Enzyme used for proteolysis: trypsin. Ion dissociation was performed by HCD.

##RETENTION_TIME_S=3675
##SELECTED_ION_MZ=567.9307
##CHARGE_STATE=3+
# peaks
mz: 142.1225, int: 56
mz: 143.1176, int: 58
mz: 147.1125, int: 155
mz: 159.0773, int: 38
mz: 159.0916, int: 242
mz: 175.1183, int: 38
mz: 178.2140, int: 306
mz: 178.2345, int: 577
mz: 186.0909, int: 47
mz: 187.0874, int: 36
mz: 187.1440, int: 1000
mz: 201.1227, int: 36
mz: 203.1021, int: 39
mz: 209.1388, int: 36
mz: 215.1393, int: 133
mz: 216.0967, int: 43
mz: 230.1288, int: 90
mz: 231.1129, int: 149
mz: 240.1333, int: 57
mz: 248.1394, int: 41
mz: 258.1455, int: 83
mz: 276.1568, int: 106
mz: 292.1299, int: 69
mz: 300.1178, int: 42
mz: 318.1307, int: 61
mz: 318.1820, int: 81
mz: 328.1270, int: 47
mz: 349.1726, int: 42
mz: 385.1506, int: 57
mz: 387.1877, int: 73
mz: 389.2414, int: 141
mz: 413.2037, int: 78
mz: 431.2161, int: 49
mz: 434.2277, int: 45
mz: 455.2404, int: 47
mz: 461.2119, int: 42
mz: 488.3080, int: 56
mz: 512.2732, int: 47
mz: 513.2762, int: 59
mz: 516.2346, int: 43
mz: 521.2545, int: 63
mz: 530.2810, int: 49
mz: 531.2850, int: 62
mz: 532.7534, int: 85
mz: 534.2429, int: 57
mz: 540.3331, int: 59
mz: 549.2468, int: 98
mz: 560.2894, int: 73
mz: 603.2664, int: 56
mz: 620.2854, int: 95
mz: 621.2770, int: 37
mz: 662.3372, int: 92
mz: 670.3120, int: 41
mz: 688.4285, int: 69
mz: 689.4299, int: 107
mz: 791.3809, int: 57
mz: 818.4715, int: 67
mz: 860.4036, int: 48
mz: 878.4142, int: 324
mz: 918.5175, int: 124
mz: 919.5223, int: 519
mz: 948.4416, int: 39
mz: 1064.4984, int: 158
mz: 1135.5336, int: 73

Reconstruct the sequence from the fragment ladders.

The precursor is at m/z 567.9307, its charge is 3+, and its neutral mass is 1700.770 Da.

y ions in order from the C-terminus, measured from water plus a proton (19.018):
y1 147.1125: +128.0947 = K
y2 276.1568: +129.0443 = E
y4 534.2429: +258.0861 = a mass that would fit E + E
y5 662.3372: +128.0943 = K
y6 791.3809: +129.0437 = E
y7 878.4142: +87.0333 = S
y8 1064.4984: +186.0842 = W
y9 1135.5336: +71.0352 = A
What remains between the final y ion and the whole peptide (MH+)? 566.24 = a stretch of undetermined residues

So far the sequence reads (566.24 Da)AWSEK(258.0861 Da)EK, with masses in place of the unread parts.

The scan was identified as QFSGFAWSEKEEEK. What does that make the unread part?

The gap of 566.24 is QFSGF, calculated 566.249.
The gap of 258.0861 is EE, calculated 258.085.
The peptide's calculated mass is 1700.768 Da.

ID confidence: very high
Explained peaks: {"y1": 147.1125, "imm(W)": 159.0916, "y3 2+": 203.1021, "a2": 248.1394, "y2-H2O": 258.1455, "y2": 276.1568, "internal FSG": 292.1299, "y3-H2O": 387.1877, "y4-H2O": 516.2346, "y8 2+": 532.7534, "y4": 534.2429, "b5-H2O": 549.2468, "b6-H2O": 620.2854, "b6-NH3": 621.2770, "y5": 662.3372, "y11 2+": 670.3120, "y6": 791.3809, "y7-H2O": 860.4036, "y7": 878.4142, "y8": 1064.4984, "y9": 1135.5336}